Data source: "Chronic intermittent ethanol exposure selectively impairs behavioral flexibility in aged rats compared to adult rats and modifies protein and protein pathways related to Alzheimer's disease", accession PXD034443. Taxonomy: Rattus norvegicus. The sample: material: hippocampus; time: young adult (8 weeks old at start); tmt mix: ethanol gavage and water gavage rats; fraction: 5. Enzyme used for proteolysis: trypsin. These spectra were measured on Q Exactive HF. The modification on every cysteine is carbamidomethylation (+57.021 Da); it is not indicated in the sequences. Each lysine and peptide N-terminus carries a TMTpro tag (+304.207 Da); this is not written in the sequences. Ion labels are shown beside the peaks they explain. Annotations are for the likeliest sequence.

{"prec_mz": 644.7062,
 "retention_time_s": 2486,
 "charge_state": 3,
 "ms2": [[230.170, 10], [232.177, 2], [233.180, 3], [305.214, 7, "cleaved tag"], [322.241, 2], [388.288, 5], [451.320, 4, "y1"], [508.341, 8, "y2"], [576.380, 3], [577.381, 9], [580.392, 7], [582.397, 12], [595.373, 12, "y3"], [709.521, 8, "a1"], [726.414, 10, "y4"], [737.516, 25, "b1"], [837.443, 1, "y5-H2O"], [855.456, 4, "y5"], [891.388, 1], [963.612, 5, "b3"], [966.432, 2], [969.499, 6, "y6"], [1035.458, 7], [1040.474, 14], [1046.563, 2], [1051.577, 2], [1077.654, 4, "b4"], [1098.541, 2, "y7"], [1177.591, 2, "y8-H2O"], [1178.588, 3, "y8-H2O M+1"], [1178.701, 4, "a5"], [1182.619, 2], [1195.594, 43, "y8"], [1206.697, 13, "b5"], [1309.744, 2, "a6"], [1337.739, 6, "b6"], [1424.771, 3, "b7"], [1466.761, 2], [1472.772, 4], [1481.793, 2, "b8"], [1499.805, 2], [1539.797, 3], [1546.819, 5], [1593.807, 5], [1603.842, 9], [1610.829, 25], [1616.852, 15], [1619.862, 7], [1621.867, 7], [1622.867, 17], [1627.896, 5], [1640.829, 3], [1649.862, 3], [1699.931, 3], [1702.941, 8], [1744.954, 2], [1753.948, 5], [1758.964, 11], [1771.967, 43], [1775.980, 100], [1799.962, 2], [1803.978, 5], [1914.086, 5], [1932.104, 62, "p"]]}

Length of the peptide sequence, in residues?
It contains 9 residues.

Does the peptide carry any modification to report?
Nope.

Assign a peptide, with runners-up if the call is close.
#1 KPENEMSGK	99%

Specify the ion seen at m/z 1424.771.
m/z 1424.771 is identified as b7, representing the first 7 residues (KPENEMS), charge 1+.